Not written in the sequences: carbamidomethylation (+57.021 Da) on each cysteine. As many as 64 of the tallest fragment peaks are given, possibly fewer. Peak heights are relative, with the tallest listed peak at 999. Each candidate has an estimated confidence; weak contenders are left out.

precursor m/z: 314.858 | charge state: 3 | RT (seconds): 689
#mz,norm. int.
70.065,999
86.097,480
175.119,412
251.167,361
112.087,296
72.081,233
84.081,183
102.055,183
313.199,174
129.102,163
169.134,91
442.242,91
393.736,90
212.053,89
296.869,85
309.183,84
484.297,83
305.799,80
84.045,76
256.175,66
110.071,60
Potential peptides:
#1 RVGEGLRR | confident
PTMs: none
Chemical formula: C38H71N17O11
Theoretical neutral mass: 941.5519 Da
Intensity explained: 60%
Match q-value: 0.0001
Neutral mass: 941.552 Da
Order not shown by the fragments: G5-R7
Interpreted peaks: y(1) 175.119, y(4) 2+ 251.167, y(7) 2+ 393.736, b(2) 256.175, b(3) 313.199, b(4) 442.242, y(4)-NH3 484.297, precursor-NH3 3+ 309.183, immonium V 72.081, immonium E-H2O 84.045, immonium L/I 86.097, immonium E 102.055, immonium R-NH3 112.087

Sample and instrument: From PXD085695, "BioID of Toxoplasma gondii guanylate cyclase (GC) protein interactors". Source species: Toxoplasma gondii RH. Sample details: strain: RH; material: tachyzoites (purified from human foreskin fibroblasts); treatment: biotin 160 µM; time: 18 h; medium: D10 medium on human foreskin fibroblasts; extract: streptavidin pull-down of biotinylated proteins, on-bead trypsin digest. Protease for the digest: trypsin. For these measurements the instrument was Q Exactive.